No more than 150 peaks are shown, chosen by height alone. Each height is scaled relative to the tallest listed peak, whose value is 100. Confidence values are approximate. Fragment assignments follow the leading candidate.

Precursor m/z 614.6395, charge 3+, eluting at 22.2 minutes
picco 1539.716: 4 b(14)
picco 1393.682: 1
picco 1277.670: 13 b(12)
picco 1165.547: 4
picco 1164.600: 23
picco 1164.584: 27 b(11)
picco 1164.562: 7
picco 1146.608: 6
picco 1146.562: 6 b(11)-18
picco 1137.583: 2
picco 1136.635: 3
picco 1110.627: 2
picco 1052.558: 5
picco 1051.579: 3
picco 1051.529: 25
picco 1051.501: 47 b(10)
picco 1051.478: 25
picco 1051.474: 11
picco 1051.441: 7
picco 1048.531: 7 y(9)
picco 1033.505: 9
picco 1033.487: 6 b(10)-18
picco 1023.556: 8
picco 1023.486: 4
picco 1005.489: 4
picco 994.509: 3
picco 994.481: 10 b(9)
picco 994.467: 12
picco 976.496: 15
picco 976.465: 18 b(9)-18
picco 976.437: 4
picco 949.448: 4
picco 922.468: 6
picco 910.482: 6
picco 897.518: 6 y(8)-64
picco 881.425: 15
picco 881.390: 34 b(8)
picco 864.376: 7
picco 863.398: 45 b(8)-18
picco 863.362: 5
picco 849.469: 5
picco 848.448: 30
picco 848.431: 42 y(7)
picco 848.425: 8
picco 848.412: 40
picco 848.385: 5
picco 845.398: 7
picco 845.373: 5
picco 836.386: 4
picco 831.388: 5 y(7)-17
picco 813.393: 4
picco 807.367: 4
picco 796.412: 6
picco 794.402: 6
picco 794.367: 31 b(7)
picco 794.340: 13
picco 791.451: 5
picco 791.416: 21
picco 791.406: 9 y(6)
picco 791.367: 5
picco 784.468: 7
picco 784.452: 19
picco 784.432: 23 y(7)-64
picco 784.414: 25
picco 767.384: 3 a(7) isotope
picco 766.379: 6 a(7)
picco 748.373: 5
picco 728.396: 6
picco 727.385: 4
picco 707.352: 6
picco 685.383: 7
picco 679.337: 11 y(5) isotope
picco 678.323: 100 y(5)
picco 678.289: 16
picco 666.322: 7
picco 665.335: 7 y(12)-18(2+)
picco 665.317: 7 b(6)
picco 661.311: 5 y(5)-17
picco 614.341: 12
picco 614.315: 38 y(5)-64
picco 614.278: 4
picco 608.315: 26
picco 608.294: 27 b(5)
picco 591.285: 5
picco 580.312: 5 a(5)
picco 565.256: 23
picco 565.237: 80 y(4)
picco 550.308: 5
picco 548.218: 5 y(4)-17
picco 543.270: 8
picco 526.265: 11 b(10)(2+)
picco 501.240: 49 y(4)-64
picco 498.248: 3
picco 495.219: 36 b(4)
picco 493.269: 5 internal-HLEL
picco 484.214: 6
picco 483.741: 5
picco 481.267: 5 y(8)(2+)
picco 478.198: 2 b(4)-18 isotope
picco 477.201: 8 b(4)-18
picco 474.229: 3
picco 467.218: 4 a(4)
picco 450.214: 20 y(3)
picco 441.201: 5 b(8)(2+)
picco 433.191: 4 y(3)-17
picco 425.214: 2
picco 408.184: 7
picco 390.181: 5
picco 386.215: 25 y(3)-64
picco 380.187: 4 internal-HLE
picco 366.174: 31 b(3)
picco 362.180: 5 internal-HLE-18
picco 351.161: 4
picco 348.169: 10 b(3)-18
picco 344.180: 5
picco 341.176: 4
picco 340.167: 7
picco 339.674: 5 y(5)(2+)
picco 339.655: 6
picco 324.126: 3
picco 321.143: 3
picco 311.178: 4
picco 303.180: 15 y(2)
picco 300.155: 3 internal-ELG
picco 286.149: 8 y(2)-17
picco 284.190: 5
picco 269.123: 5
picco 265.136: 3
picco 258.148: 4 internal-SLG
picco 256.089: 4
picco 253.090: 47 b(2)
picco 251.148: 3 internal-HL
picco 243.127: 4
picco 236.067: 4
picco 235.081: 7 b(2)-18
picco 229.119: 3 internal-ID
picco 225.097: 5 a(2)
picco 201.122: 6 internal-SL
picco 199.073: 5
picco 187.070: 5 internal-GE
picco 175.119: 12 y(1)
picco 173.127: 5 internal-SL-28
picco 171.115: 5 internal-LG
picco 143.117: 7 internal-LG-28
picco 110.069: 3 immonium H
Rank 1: DHLELGESLGLIDM(ox)QR - very strong
PTMs: oxidation on M14
Elemental formula: C77H128N22O28S
Theoretical neutral mass: 1840.8989 Da
Error: -1.2 ppm
Intensity explained: 59%
Cleavages seen: 14 of 15
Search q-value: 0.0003
Precursor neutral mass: 1840.897 Da
Residues whose order the peaks leave open: D1-H2

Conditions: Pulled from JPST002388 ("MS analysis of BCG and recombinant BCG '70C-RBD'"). Sample details: organism: Mycobacterium bovis BCG; medium: Sauton medium; extract: SDS-PAGE gel band, in-gel trypsin digest. The protease used was trypsin. MS used: TripleTOF 5600.